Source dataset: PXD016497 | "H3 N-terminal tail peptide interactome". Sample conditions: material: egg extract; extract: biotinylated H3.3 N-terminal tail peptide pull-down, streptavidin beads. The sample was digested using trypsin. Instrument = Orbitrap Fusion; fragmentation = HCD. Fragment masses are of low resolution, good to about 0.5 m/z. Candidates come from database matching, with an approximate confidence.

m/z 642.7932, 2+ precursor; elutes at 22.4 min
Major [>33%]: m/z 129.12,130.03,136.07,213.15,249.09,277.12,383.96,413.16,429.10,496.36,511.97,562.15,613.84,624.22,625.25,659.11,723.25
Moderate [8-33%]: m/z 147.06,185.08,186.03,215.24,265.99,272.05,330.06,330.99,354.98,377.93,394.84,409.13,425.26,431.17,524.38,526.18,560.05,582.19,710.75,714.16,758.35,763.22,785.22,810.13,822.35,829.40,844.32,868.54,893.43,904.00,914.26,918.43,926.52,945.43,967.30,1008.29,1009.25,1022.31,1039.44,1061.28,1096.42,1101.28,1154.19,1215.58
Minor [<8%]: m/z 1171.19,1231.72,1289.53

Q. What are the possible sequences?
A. {"FEDAVVQSDM[+15.9949]K": "99%"}

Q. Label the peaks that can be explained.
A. y1 +K (147.06) | y3 +DM[+15.9949] (409.13) | y5 +QS (624.22) | y6 +V (723.25) | y7 +V (822.35) | y8 +A (893.43) | y9 +D (1008.29) | b2 +FE (277.12) | b5 +DAV (562.15) | y1-H2O (129.12) | a2 (249.09) | y9 isotope (1009.25)

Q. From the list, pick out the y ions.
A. y1, y3, y5, y6, y7, y8 and y9.

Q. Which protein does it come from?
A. Heat shock 70 kDa protein (hspa1l.S, Q8AVE2), residues 78 to 88; the same sequence is also encoded elsewhere (other genes: 4).

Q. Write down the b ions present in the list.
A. b2 and b5.